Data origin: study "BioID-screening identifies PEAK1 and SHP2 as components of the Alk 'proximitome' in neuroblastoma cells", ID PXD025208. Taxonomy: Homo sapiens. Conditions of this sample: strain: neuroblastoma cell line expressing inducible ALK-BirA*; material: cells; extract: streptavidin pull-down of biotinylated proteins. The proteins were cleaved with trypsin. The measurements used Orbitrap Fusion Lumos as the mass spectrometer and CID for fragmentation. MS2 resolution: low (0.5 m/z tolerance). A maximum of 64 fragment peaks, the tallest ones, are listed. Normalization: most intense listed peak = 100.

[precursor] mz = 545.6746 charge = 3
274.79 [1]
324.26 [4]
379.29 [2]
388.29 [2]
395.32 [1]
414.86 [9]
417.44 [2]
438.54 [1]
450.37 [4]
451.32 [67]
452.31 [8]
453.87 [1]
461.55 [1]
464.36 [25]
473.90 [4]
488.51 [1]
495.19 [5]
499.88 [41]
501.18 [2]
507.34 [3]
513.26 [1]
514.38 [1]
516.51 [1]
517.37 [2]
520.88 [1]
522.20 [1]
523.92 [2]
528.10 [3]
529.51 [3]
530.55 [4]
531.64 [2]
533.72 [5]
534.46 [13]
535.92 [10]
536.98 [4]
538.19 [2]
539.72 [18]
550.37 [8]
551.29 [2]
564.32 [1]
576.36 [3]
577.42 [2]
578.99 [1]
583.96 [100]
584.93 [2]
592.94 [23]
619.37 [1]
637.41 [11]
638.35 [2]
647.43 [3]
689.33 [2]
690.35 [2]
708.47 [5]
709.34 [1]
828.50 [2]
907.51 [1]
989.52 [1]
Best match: (+304.21)-NLPQAVASVK(+304.21) (prob. 0.99)
Mods: a TMTpro tag on the N-terminus and a TMTpro tag on K10
Elemental formula: C61[13C]14H129N15[15N]4O20
Theoretical neutral mass: 1634.0012 Da
Mass error: +0.4 ppm
Cleavages seen: 5 of 9
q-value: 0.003
From protein: 1-phosphatidylinositol 3-phosphate 5-kinase (PIKFYVE, Q9Y2I7)
Protein positions: 945-954
Residues whose order the peaks leave open: N1-A5
Fragment ions:
- b5++, 414.86
- y1+, 451.32
- y1+ isotope, 452.31
- b6++, 464.36
- b7++, 499.88
- b8-H2O++, 534.46
- prec-H2O+++, 539.72
- y2+, 550.37
- y2+ isotope, 551.29
- b9-H2O++, 583.96
- b9++, 592.94
- y3+, 637.41
- y3+ isotope, 638.35
- y4-H2O+, 690.35
- y4+, 708.47
- y4+ isotope, 709.34